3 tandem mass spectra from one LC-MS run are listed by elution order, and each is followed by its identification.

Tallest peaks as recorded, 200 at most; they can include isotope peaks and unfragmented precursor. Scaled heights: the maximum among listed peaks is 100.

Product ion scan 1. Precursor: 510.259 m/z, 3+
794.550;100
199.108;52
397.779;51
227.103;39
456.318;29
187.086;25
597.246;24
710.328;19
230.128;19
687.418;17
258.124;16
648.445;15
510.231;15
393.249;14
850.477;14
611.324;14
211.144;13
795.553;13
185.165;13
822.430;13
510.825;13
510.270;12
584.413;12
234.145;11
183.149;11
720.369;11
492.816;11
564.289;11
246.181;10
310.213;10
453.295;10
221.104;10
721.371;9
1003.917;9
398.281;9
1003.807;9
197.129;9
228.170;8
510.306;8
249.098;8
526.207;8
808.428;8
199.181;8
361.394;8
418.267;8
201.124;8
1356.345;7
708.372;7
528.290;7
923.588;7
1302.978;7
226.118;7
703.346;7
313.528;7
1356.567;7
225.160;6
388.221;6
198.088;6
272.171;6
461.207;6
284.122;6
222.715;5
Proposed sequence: EHAMGALVNGMALSK
Reliability: highly likely
Source protein: Transketolase (tkt, Q8KBB9)
Order not shown by the fragments: E1-G5, N9-M11, A12-L13, S14-K15
Labelled peaks:
201.124: y4-17(2+)
234.145: y2
249.098: b2-18
418.267: y4
526.207: b5
597.246: b6
703.346: y7-17
710.328: b7
720.369: y7
721.371: y7 isotope

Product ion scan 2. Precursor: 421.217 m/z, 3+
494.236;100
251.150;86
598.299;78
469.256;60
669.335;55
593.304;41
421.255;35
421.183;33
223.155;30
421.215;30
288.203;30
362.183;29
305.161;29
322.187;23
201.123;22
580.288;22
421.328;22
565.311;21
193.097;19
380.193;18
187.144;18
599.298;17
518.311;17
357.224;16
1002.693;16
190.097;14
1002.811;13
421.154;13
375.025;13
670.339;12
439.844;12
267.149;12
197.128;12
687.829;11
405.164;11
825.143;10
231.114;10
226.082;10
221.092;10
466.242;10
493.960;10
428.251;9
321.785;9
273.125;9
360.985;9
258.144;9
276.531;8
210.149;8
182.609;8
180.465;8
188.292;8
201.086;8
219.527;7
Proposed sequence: HLENVAEFFR
Reliability: almost certain
Source protein: Alcohol dehydrogenase, iron-containing (CT1152, Q8KDA2)
Order not shown by the fragments: H1-L2, F9-R10
Labelled peaks:
201.086: int(AE)
223.155: a2
251.150: b2
305.161: y2-17
322.187: y2
362.183: b3-18
380.193: b3
421.215: p(3+)
466.242: a4
469.256: y3
494.236: b4
565.311: a5
580.288: y4-18
593.304: b5
598.299: y4
599.298: y4 isotope
669.335: y5
670.339: y5 isotope

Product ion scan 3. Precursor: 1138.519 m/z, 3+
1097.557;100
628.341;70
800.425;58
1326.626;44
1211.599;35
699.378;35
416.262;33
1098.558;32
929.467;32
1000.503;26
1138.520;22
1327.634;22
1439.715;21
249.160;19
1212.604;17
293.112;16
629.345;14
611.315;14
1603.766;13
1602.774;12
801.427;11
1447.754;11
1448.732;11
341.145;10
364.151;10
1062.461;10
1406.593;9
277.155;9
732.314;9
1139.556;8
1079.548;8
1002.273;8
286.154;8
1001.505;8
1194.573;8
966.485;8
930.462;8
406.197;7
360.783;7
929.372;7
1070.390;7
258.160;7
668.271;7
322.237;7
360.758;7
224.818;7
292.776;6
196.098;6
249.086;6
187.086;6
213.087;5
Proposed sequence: WVDDNGFDLSGEAYEIYLDNPAETAPDQLR
Reliability: highly likely
Source protein: AraC effector-binding domain-containing protein (CT0179, Q8KFZ1)
Order not shown by the fragments: W1-V2, D3-L9, S10-A13, Y14-I16, P26-D27, Q28-R30
Labelled peaks:
213.087: int(PD)
249.160: int(IY-28)
258.160: a2
277.155: int(IY)
286.154: b2
293.112: int(YE)
341.145: int(PDQ)
364.151: int(EAY)
406.197: int(YEI)
416.262: y3
611.315: y5-17
628.341: y5
629.345: y5 isotope
699.378: y6
800.425: y7
801.427: y7 isotope
929.467: y8
930.462: y8 isotope
1000.503: y9
1001.505: y9 isotope
1062.461: b9
1079.548: y10-18
1097.557: y10
1098.558: y10 isotope
1138.520: p(3+)
1194.573: y11-17
1211.599: y11
1212.604: y11 isotope
1326.626: y12
1327.634: y12 isotope
1406.593: b13
1439.715: y13
1602.774: y14
1603.766: y14 isotope

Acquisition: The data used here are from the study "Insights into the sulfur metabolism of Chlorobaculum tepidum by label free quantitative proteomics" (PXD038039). Species of origin: Chlorobaculum tepidum TLS. Label-free proteomics of the green sulfur bacterium Chlorobaculum tepidum at different metabolic states: sulfur production (10 h), start (20 h) and end (40 h) of sulfur consumption after incubation. Whole cell lysates and purified extracellular sulfur globules were analysed. Sample details: material: whole cell lysate; time: 40 hours post incubation. Protein cleavage by trypsin. For these spectra the fragmentation method was HCD.